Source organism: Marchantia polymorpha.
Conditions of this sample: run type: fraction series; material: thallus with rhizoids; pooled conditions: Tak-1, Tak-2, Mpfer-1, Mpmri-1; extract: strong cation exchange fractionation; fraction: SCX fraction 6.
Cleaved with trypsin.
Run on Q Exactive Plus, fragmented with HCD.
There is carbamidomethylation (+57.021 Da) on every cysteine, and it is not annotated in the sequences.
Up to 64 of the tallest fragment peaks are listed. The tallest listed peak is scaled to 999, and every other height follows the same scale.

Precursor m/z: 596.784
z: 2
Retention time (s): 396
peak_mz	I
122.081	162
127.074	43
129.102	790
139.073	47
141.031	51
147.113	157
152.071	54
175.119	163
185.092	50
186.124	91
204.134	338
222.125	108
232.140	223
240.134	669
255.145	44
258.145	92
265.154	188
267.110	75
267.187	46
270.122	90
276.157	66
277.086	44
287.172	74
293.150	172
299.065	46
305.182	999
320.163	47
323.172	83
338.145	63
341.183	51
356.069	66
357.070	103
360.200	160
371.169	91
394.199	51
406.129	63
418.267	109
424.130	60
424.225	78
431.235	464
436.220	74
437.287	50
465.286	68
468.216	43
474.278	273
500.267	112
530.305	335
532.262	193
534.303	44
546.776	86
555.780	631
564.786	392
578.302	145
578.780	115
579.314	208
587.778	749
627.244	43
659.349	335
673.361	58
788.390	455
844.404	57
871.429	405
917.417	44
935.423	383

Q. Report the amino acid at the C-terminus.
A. Arginine (R)

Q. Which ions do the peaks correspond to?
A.
y(1) +R 175.119
y(2) +G 232.140
y(3) +Q 360.200
y(4) +A 431.235
y(5) +V 530.305
y(6) +E 659.349
y(7) +E 788.390
y(8) +M[Oxidation] 935.423
y(8)^2+ 468.216
y(9)^2+ +K 532.262
b(2) +EK 258.145
y(8)-64 871.429
y(8)-18 917.417
y(8)-64^2+ 436.220
y(9)-64^2+ 500.267
b(2)-18 240.134
b(3)-64 341.183
precursor-64^2+ 564.786
precursor-18^2+ 587.778
internal M[Oxidation]EE 406.129

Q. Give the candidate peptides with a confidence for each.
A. EKM[Oxidation]EEVAQGR (confident)